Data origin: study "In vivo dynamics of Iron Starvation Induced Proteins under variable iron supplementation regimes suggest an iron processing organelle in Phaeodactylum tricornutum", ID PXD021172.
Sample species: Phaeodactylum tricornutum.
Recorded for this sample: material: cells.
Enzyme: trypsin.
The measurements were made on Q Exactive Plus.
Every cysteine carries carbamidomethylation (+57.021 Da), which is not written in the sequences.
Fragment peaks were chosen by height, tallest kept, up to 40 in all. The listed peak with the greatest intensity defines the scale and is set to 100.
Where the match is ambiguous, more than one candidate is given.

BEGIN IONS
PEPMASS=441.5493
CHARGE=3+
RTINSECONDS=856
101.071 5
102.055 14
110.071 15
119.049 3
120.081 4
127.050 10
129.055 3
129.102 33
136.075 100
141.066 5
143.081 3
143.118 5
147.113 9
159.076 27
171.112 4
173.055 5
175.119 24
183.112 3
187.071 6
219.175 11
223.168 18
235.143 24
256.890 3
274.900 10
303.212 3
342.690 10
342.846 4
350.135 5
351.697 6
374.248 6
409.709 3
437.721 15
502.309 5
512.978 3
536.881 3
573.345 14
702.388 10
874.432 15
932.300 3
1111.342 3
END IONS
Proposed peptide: DAYVGDEAQAKR 0.99
Formula: C55H87N17O21
Error: -0.1 ppm
Residues whose order the peaks leave open: D1-A2, G5-D6
Assignments: 101.071: Q immonium, 102.055: E immonium, 136.075: Y immonium, 159.076: a2, 173.055: int. GD, 175.119: y1, 187.071: b2, 303.212: y2, 342.690: y6-H2O^2+, 350.135: b3, 351.697: y6^2+, 374.248: y3, 437.721: y8^2+, 502.309: y4, 573.345: y5, 702.388: y6, 874.432: y8